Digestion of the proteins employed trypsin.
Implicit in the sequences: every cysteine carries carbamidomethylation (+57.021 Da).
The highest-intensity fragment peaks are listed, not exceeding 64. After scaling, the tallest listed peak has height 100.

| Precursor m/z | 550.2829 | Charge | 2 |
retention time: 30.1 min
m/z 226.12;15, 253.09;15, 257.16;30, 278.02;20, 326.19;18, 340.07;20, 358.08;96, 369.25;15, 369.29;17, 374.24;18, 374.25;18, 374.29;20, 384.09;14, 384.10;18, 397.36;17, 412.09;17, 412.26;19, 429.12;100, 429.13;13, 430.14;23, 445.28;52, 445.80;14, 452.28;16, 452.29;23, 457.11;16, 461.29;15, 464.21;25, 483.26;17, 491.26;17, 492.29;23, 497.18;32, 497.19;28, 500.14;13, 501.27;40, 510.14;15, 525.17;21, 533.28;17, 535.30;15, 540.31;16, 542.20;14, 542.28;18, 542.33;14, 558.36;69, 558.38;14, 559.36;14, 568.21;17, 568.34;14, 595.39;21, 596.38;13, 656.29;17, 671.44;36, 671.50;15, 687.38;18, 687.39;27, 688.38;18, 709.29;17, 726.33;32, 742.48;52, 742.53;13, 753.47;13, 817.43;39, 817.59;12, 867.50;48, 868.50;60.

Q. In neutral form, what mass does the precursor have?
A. Result 1098.551 Da; calc: (m/z − 1.00728) × 2.

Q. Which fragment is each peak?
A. 374.24 = y3 +VQK | 445.28 = y4 +A | 558.36 = y5 +L | 671.44 = y6 +L | 742.48 = y7 +A | 358.08 = b2 +Y(+79.97)N | 429.12 = b3 +A | 542.20 = b4 +L | 726.33 = b6 +LA | 257.16 = y2-H2O | 340.07 = b2-H2O | 412.09 = b3-NH3 | 525.17 = b4-NH3 | 709.29 = b6-NH3 | 369.25 = internal-ALLA | 412.26 = internal-NALL

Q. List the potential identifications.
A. Y(+79.97)NALLAVQK
Match probability: 99%

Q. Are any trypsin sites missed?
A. No, none.

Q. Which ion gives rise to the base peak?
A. m/z 429.12: b3, the first 3 residues (YNA), charge 1+.

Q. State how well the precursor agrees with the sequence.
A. Error in ppm: +3.4 (calculated m/z 550.2810).

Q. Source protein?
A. V-type proton ATPase subunit H (ATP6V1H, Q9UI12), residues 450 to 458.